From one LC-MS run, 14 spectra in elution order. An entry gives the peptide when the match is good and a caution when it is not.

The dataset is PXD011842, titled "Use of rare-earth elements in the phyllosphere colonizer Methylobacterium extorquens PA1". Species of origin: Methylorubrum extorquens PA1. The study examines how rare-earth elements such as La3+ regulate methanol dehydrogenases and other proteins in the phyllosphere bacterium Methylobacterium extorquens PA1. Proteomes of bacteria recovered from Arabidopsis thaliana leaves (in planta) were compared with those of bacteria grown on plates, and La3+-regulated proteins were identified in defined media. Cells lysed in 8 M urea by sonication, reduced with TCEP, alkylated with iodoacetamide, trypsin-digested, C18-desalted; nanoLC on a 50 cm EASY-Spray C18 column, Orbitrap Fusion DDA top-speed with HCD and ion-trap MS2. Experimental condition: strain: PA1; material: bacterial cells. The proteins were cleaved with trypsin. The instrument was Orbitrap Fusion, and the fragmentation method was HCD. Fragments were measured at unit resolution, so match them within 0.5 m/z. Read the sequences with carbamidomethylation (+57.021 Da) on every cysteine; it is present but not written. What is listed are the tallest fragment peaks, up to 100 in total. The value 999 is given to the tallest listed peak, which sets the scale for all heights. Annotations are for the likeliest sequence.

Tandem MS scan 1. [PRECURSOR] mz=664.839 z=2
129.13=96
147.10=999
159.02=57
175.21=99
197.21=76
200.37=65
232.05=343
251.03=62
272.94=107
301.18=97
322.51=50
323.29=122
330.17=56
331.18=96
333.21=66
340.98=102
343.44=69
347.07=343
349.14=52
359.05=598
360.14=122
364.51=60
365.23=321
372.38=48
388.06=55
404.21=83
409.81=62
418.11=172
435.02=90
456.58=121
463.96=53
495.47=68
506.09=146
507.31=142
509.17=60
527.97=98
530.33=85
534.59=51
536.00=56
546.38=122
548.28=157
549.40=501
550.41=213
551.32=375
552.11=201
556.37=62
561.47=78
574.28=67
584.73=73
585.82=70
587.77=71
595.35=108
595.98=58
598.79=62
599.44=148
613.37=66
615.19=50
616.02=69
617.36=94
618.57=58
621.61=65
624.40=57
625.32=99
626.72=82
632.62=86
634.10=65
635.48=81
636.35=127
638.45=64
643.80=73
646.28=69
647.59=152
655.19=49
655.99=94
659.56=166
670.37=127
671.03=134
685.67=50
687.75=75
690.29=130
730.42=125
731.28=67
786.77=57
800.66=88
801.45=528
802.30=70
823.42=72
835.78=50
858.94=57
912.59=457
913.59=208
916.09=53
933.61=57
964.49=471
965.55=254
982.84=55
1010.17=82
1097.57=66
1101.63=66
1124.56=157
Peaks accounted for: 175.21 = y1 +R; 232.05 = y2 +G; 347.07 = y3 +N(deam); 418.11 = y4 +A; 546.38 = y5 +Q; 659.56 = y6 +L; 730.42 = y7 +A; 801.45 = y8 +A; 964.49 = y9 +Y; 1101.63 = y10 +H; 551.32 = y10 2+; 365.23 = b3 +NLH; 599.44 = b5 +YA; 670.37 = b6 +A; 1097.57 = b10; 549.40 = b10 2+; 655.99 = precursor-H2O 2+; 731.28 = y7 isotope; 802.30 = y8 isotope; 965.55 = y9 isotope
Best match: NLHYAALQAN(deam)GR, very likely
Neutral mass: 1327.663 Da

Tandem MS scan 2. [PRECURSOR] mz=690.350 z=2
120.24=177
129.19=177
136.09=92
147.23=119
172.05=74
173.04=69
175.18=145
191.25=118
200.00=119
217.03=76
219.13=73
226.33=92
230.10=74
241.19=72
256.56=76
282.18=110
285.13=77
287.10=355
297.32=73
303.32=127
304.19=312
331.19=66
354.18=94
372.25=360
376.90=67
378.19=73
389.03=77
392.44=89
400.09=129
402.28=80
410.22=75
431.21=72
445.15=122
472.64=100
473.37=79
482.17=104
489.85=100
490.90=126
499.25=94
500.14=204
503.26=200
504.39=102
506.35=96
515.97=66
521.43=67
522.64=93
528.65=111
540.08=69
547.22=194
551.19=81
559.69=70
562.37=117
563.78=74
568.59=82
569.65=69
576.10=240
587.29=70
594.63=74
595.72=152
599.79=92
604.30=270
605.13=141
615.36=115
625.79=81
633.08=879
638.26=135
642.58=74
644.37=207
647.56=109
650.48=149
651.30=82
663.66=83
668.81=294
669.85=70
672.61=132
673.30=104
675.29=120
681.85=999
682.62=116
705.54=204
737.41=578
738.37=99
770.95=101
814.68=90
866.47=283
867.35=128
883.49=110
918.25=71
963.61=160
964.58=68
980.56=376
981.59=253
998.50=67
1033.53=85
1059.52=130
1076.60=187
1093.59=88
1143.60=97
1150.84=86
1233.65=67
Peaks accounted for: 147.23 = y1 +K; 303.32 = y2 +R; 402.28 = y3 +V; 503.26 = y4 +T; 650.48 = y5 +F; 737.41 = y6 +S; 866.47 = y7 +E; 980.56 = y8 +N; 490.90 = y8 2+; 1093.59 = y9 +L; 604.30 = y11 2+ +GG; 633.08 = y12 2+ +G; 173.04 = b2 +N(deam)G; 230.10 = b3 +G; 287.10 = b4 +G; 400.09 = b5 +L; 1233.65 = b12; 129.19 = y1-H2O; 285.13 = y2-H2O; 1076.60 = y9-NH3; 1059.52 = b11-H2O; 372.25 = a5; 651.30 = y5 isotope; 738.37 = y6 isotope; 867.35 = y7 isotope; 981.59 = y8 isotope
Best match: N(deam)GGGLNESFTVRK, near certain
Neutral mass: 1378.685 Da

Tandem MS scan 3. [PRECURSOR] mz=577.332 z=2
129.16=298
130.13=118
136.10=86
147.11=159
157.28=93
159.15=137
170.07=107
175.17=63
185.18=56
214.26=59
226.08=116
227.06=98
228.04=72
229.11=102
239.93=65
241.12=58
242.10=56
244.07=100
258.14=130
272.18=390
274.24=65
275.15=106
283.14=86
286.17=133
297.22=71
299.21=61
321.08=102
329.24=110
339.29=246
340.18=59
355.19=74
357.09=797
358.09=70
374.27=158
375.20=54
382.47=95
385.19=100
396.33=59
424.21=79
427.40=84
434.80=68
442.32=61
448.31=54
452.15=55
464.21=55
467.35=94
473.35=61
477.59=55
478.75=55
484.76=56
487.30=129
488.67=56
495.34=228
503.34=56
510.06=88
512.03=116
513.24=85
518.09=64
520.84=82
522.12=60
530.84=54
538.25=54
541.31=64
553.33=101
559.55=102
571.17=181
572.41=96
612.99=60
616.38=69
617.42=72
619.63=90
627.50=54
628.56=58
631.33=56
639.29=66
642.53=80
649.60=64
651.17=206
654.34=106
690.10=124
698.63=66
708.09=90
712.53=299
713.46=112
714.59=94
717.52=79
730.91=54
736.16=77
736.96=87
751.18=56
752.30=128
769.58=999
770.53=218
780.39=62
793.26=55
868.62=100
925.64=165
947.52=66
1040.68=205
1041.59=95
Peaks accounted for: 147.11 = y1 +K; 275.15 = y2 +Q; 374.27 = y3 +V; 487.30 = y4 +L; 712.53 = y6 +PQ; 357.09 = y6 2+; 769.58 = y7 +G; 868.62 = y8 +V; 434.80 = y8 2+; 925.64 = y9 +G; 1040.68 = y10 +N(deam); 520.84 = y10 2+; 229.11 = b2 +LN(deam); 286.17 = b3 +G; 385.19 = b4 +V; 442.32 = b5 +G; 780.39 = b8 +PQL; 129.16 = y1-H2O; 424.21 = b5-H2O; 258.14 = a3 or y2-NH3; 375.20 = y3 isotope; 713.46 = y6 isotope; 770.53 = y7 isotope; 1041.59 = y10 isotope
Best match: LN(deam)GVGPQLVQK, near certain
Neutral mass: 1152.649 Da

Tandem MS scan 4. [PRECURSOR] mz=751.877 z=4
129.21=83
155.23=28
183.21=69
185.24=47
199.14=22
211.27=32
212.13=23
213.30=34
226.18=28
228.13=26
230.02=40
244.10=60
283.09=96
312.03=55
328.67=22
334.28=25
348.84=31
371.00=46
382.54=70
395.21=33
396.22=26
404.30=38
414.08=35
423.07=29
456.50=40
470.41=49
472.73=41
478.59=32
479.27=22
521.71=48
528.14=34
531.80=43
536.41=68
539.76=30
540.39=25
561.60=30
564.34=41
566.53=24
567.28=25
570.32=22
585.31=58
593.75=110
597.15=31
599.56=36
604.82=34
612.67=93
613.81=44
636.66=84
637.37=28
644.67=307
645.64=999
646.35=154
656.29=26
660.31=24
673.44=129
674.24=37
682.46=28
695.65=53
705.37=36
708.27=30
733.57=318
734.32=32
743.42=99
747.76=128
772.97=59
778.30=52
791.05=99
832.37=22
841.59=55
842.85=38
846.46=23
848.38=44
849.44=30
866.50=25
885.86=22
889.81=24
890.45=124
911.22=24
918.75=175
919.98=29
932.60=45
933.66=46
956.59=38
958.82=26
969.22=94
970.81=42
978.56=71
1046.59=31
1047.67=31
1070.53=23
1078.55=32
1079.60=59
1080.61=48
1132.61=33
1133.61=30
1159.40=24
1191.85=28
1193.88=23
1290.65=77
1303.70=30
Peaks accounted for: 244.10 = y2 +PK; 733.57 = y14 2+; 791.05 = y15 2+ +N; 593.75 = y17 3+ +PT; 918.75 = y18 2+ +G; 612.67 = y18 3+; 969.22 = y19 2+ +T; 646.35 = y19 3+; 228.13 = b2 +KV; 673.44 = b6; 129.21 = y1-H2O; 747.76 = precursor-H2O 4+
Best match: KVTDTQPGQLTGPTNGPN(deam)GPRADAEWAPK, toss-up; alternatively KVTDTQPGQLTGPTN(deam)GPNGPRADAEWAPK, long shot
Neutral mass: 3003.479 Da

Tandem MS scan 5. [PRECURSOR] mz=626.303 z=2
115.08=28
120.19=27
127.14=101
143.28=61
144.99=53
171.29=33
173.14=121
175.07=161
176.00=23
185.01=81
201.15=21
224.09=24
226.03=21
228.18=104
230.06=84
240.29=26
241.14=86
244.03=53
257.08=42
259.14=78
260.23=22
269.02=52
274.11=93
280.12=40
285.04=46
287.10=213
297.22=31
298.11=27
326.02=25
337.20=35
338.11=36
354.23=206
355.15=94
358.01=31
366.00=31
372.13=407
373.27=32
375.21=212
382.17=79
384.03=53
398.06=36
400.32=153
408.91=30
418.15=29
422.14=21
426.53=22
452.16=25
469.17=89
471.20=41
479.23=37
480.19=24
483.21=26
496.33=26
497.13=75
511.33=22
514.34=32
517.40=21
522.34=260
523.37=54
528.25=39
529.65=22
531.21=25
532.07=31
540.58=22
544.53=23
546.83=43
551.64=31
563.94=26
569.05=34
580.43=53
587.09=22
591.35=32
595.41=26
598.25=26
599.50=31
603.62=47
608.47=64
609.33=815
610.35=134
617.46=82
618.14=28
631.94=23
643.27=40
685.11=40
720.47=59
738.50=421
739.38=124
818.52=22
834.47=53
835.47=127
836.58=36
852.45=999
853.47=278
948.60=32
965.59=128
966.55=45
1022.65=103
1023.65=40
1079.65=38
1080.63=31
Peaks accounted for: 175.07 = y1 +R; 274.11 = y2 +V; 375.21 = y3 +T; 522.34 = y4 +F; 609.33 = y5 +S; 738.50 = y6 +E; 852.45 = y7 +N; 965.59 = y8 +L; 1022.65 = y9 +G; 1079.65 = y10 +G; 173.14 = b2 +N(deam)G; 230.06 = b3 +G; 287.10 = b4 +G; 400.32 = b5 +L; 514.34 = b6 +N; 643.27 = b7 +E; 591.35 = y5-H2O; 720.47 = y6-H2O; 834.47 = y7-H2O; 835.47 = y7-NH3; 269.02 = b4-H2O; 382.17 = b5-H2O; 496.33 = b6-H2O; 497.13 = b6-NH3; 144.99 = a2; 259.14 = a4; 372.13 = a5; 617.46 = precursor-H2O 2+; 120.19 = imm F; 523.37 = y4 isotope; 610.35 = y5 isotope; 739.38 = y6 isotope; 836.58 = y7-NH3 isotope; 853.47 = y7 isotope; 966.55 = y8 isotope; 1023.65 = y9 isotope; 1080.63 = y10 isotope
Best match: N(deam)GGGLNESFTVR, near certain
Neutral mass: 1250.591 Da

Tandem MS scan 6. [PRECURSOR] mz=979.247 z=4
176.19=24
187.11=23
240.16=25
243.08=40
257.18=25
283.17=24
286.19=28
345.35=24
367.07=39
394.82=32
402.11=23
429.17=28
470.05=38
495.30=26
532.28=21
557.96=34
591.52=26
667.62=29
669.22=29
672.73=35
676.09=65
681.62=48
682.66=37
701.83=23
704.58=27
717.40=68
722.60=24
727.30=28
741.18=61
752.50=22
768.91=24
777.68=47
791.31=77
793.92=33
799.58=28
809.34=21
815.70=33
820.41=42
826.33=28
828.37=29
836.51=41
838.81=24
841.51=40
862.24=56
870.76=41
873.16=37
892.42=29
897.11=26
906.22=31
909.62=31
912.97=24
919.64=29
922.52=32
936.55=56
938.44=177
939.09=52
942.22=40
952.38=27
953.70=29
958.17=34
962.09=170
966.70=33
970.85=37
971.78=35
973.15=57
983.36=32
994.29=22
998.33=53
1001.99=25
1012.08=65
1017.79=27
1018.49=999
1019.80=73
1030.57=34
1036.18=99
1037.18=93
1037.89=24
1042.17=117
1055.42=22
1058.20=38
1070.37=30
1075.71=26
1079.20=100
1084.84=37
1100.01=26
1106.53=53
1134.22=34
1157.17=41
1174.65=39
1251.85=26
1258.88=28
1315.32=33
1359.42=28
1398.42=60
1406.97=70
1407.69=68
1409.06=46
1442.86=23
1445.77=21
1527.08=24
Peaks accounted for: 841.51 = y7; 938.44 = y8 +P; 962.09 = y27 3+; 243.08 = b2 +IE; 429.17 = b4 +GE; 791.31 = b7 +SFQ; 862.24 = b8 +A
Best match: IEGESFQAPAAPSAGTSIAEKEAPNTEYKPLLPNQTR as its M+1 isotope, long shot; alternatively IEGESFQAPAAPSAGTSIAEKEAPN(deam)TEYKPLLPNQTR, long shot; alternatively IEGESFQAPAAPSAGTSIAEKEAPNTEYKPLLPN(deam)QTR, long shot
Neutral mass: 3912.959 Da (M+1 peak)

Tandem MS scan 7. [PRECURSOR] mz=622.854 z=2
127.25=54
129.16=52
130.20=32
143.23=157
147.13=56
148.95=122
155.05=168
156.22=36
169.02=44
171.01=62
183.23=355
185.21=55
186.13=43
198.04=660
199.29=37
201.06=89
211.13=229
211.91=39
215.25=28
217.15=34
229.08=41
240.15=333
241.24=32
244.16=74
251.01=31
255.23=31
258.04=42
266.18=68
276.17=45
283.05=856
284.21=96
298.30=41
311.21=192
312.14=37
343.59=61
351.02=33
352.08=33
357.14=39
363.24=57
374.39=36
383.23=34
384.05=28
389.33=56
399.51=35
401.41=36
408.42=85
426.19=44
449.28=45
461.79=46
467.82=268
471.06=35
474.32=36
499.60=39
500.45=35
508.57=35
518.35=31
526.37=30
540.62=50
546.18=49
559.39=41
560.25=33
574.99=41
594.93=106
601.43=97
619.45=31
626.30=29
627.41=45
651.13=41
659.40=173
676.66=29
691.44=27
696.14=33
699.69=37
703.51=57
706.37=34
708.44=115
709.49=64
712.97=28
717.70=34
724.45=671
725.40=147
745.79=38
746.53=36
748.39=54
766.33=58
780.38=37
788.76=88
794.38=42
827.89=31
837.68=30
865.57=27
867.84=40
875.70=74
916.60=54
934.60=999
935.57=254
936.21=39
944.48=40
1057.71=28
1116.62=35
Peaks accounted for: 147.13 = y1 +K; 276.17 = y2 +E; 389.33 = y3 +I; 526.37 = y4 +H; 627.41 = y5 +T; 724.45 = y6 +P; 934.60 = y8 +PL; 467.82 = y8 2+; 198.04 = b2 +(carb)-GP; 311.21 = b3 +I; 408.42 = b4 +P; 129.16 = y1-H2O; 916.60 = y8-H2O; 283.05 = a3; 725.40 = y6 isotope; 935.57 = y8 isotope
Best match: (carb)-GPIPLPTHIEK, likely
Neutral mass: 1243.693 Da

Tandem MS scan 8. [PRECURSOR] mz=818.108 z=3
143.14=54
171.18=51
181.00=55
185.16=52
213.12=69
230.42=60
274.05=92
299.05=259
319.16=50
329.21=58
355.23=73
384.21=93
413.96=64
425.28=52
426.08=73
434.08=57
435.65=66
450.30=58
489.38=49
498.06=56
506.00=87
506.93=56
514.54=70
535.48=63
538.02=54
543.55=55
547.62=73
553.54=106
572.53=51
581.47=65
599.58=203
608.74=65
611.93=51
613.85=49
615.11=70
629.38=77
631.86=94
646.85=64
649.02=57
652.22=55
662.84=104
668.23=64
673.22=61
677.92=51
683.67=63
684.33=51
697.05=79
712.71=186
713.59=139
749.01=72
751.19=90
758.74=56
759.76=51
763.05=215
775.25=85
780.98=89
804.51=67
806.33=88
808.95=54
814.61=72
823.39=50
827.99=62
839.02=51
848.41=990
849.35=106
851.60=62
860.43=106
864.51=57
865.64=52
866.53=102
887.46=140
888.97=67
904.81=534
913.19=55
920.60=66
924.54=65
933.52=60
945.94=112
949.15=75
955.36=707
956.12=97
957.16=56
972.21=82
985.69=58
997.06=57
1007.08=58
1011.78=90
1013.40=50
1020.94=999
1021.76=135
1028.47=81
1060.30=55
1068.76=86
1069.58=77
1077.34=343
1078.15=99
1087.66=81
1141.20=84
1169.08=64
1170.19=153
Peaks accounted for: 763.05 = y13 2+; 848.41 = y15 2+ +GI; 904.81 = y16 2+ +L; 955.36 = y17 2+ +T; 1020.94 = y18 2+ +M; 1077.34 = y19 2+ +I; 1141.20 = y20 2+ +Q; 171.18 = b2 +LG; 299.05 = b3 +Q; 1028.47 = b10; 143.14 = a2; 384.21 = a4; 712.71 = y12 2+ or y19-H2O 3+
Best match: LGQIMTLGITPTRPATEYGYIR as its M+1 isotope, near certain
Neutral mass: 2451.302 Da (M+1 peak)

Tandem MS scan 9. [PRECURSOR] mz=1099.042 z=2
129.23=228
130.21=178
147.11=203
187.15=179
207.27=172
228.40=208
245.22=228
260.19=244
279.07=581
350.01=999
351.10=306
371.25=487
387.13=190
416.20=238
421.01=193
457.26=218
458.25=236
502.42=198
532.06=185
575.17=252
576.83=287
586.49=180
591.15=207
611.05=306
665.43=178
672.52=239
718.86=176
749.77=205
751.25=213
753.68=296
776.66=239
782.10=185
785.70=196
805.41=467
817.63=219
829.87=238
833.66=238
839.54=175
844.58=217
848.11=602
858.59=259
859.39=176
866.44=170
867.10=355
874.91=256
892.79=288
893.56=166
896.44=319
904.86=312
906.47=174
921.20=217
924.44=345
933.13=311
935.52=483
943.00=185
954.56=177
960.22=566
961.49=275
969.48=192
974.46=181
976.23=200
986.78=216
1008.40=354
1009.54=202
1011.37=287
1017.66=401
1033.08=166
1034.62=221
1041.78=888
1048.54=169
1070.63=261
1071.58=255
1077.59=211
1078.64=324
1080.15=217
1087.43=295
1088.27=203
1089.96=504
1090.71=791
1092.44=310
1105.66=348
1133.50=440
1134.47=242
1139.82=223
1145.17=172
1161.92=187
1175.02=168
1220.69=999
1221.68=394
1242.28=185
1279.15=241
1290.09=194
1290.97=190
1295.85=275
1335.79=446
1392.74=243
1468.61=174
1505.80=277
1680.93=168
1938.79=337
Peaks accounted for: 147.11 = y1 +K; 260.19 = y2 +L; 502.42 = y4 +IE; 906.47 = y7 +EFQ; 1220.69 = y10 +GRT; 611.05 = y10 2+; 1335.79 = y11 +N(deam); 1392.74 = y12 +G; 1505.80 = y13 +L; 753.68 = y13 2+; 874.91 = y15 2+ +QD; 924.44 = y16 2+ +V; 960.22 = y17 2+ +A; 1041.78 = y18 2+ +Y; 279.07 = b2 +DY; 350.01 = b3 +A; 805.41 = b7; 904.86 = b16 2+; 969.48 = b17 2+ +E; 371.25 = y3-H2O; 1089.96 = precursor-H2O 2+; 351.10 = b3 isotope; 1221.68 = y10 isotope
Best match: DYAVQDLGN(deam)GRTEFQIELK, very likely
Neutral mass: 2196.069 Da

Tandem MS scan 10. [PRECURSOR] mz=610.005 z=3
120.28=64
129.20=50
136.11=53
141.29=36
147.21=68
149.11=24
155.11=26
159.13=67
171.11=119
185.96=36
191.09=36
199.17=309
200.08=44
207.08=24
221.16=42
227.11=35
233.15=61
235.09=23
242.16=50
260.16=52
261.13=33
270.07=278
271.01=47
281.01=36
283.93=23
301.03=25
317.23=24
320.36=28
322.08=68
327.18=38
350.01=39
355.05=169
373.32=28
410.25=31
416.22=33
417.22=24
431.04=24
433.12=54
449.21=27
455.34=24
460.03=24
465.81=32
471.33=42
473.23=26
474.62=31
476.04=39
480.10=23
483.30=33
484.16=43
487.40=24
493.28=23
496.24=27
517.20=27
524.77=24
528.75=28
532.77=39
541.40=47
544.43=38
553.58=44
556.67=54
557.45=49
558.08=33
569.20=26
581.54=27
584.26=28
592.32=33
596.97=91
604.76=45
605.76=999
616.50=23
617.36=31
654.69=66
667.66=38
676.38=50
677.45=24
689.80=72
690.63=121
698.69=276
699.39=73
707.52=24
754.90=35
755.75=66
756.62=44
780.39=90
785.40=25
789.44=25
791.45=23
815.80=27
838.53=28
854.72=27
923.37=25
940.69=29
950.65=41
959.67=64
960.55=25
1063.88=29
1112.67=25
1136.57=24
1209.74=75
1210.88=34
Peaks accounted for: 147.21 = y1 +K; 260.16 = y2 +L; 373.32 = y3 +I; 940.69 = y9; 1112.67 = y11 +GD; 1209.74 = y12 +P; 605.76 = y12 2+; 698.69 = y13 2+ +W; 780.39 = y14 2+ +Y; 199.17 = b2 +(fo)-GL; 270.07 = b3 +A; 171.11 = a2; 136.11 = imm Y; 159.13 = imm W; 1210.88 = y12 isotope
Best match: (fo)-GLAYWPGDGKTPALILK, very likely
Neutral mass: 1826.993 Da

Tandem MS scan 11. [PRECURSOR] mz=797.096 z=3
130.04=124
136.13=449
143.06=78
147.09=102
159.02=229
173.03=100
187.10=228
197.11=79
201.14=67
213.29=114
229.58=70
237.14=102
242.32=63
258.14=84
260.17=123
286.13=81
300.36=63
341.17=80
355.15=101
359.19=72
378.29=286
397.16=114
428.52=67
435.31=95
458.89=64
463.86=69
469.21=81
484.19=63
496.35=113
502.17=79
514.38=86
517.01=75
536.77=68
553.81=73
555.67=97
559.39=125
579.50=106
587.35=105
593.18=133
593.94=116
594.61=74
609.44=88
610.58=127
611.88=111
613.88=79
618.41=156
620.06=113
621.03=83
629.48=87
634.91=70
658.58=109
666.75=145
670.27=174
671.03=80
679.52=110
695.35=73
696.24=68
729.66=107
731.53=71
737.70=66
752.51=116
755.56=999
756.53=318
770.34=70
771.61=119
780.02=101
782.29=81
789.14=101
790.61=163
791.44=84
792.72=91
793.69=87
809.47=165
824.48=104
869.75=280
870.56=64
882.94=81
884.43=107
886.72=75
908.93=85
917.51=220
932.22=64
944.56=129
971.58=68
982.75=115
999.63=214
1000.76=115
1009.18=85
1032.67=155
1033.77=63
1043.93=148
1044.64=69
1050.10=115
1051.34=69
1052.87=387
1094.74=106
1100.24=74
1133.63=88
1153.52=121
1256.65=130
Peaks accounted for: 147.09 = y1 +K; 260.17 = y2 +L; 359.19 = y3 +V; 559.39 = y5 +SL; 658.58 = y6 +V; 755.56 = y7 +P; 378.29 = y7 2+; 435.31 = y8 2+ +N; 1032.67 = y9 +Y; 517.01 = y9 2+; 1133.63 = y10 +T; 944.56 = y16 2+; 1009.18 = y17 2+ +E; 1052.87 = y18 2+ +S; 187.10 = b2 +AD; 286.13 = b3 +V; 502.17 = b5 +SE; 884.43 = b8 +IRL; 999.63 = b9 +D; 1256.65 = b11 +WA; 679.52 = b12 2+ +T; 242.32 = y2-H2O; 484.19 = b5-H2O; 258.14 = a3; 587.35 = a6; 971.58 = a9; 136.13 = imm Y; 756.53 = y7 isotope; 1000.76 = b9 isotope; 1033.77 = y9 isotope
Best match: ADVSEIRLDWATYNPVSLVLK, near certain
Neutral mass: 2388.266 Da

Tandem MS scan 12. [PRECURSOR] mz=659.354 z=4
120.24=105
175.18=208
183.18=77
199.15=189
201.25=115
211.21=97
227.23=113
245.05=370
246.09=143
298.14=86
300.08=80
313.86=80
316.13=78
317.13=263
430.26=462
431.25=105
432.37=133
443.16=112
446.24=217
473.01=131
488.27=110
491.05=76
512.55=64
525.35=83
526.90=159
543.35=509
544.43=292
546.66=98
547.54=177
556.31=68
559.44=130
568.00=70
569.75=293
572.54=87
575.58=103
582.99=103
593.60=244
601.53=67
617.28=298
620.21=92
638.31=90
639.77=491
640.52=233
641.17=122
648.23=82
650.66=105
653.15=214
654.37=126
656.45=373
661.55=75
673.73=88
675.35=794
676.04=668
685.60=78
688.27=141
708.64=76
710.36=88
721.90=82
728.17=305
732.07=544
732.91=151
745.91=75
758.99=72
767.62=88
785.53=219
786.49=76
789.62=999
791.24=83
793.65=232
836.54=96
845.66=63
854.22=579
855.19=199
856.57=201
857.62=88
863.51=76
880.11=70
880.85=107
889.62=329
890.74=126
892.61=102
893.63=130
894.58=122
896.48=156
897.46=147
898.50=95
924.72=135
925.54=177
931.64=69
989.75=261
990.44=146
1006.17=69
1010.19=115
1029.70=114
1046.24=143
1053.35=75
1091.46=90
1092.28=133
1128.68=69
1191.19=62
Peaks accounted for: 175.18 = y1 +R; 317.13 = y3 +AA; 430.26 = y4 +I; 543.35 = y5 +I; 656.45 = y6 +L; 785.53 = y7 +E; 856.57 = y8 +A; 639.77 = b12 2+; 675.35 = b13 2+ +A; 732.07 = b14 2+ +I; 789.62 = b15 2+ +D; 854.22 = b16 2+ +E; 889.62 = b17 2+ +A; 989.75 = b19 2+ +AE; 1046.24 = b20 2+ +L; 300.08 = y3-NH3; 525.35 = y5-H2O; 431.25 = y4 isotope; 786.49 = y7 isotope; 857.62 = y8 isotope
Best match: TLRELEHAAAADAIDEAAELIIAAR as its M+1 isotope, near certain
Neutral mass: 2633.387 Da (M+1 peak)

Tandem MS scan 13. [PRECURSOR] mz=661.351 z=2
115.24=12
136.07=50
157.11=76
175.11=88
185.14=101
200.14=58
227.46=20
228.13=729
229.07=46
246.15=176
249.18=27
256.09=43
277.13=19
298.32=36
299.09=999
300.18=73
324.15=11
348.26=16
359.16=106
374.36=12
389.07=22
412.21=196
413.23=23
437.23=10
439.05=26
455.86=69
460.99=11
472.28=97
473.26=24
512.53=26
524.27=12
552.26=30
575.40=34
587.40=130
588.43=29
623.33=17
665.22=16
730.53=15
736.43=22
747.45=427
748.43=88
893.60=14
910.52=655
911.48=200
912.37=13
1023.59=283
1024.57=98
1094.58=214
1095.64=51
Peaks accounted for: 175.11 = y1 +R; 246.15 = y2 +A; 359.16 = y3 +I; 472.28 = y4 +L; 587.40 = y5 +D; 747.45 = y6 +C; 910.52 = y7 +Y; 455.86 = y7 2+; 1023.59 = y8 +L; 512.53 = y8 2+; 1094.58 = y9 +A; 228.13 = b2 +(carb)-AI; 299.09 = b3 +A; 412.21 = b4 +L; 575.40 = b5 +Y; 157.11 = y1-H2O; 200.14 = a2; 136.07 = imm Y; 413.23 = b4 isotope; 473.26 = y4 isotope; 588.43 = y5 isotope; 748.43 = y6 isotope; 911.48 = y7 isotope; 1024.57 = y8 isotope; 1095.64 = y9 isotope
Best match: (carb)-AIALYCDLIAR, very likely
Neutral mass: 1320.687 Da

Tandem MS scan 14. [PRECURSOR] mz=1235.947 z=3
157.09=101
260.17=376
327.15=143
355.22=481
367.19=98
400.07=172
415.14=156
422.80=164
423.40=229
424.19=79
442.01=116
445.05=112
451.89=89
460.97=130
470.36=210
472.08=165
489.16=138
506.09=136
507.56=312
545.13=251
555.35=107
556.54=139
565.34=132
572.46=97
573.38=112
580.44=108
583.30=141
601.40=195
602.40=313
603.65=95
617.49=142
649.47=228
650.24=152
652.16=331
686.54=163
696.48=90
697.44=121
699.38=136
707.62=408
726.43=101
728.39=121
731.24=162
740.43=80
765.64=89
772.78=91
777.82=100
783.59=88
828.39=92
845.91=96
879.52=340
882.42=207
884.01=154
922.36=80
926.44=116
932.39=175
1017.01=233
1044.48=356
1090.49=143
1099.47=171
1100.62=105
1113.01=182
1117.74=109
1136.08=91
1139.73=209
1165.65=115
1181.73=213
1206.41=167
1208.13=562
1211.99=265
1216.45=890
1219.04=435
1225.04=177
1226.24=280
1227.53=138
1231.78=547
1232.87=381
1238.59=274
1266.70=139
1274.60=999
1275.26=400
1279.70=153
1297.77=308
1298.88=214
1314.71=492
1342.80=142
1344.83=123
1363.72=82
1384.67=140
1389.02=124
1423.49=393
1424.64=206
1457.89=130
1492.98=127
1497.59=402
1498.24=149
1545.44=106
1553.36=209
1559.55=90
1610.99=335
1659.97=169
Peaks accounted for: 1297.77 = y12; 649.47 = y12 2+; 1017.01 = y18 2+; 707.62 = y19 3+ +S; 1274.60 = y23 2+; 1423.49 = y26 2+ +ANI; 1553.36 = y28 2+ +LF; 260.17 = b3 +N(deam)GS; 601.40 = b6 +IDI; 932.39 = b9 +LFA; 1216.45 = b12 +NIG; 1090.49 = b20 2+; 1559.55 = b30 2+; 157.09 = y1-H2O; 1279.70 = y12-H2O; 355.22 = b4-H2O; 583.30 = b6-H2O; 696.48 = b7-H2O; 697.44 = b7-NH3; 573.38 = a6; 1298.88 = y12 isotope
Best match: N(deam)GSIDILFANIGELQSLYQTDDPDAAVAALREER, likely
Neutral mass: 3704.819 Da